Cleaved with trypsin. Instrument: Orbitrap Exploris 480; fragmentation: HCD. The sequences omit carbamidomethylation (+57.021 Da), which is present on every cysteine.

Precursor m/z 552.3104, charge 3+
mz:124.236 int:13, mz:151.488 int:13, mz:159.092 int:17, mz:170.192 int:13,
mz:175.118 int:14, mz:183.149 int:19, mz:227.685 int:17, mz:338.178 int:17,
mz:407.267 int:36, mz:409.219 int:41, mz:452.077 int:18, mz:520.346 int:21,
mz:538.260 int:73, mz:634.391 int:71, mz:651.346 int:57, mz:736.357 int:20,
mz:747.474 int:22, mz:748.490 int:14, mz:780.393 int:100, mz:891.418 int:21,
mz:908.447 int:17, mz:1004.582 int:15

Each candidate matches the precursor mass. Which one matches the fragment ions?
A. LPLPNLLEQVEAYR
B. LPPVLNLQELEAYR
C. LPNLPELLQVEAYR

LPPVLNLQELEAYR, option B. For the b and y ions, the match counts are 4 for A, 12 for B and 4 for C.

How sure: 98%
Ions assigned: y_1 = 175.12; a_2 = 183.15; y_2 = 338.18; b_4 = 407.27; y_3 = 409.22; b_5 = 520.35; y_4 = 538.26; b_6 = 634.39; y_5 = 651.35; b_7 = 747.47; y_6 = 780.39; y_7-NH3 = 891.42; y_7 = 908.45; b_9 = 1004.58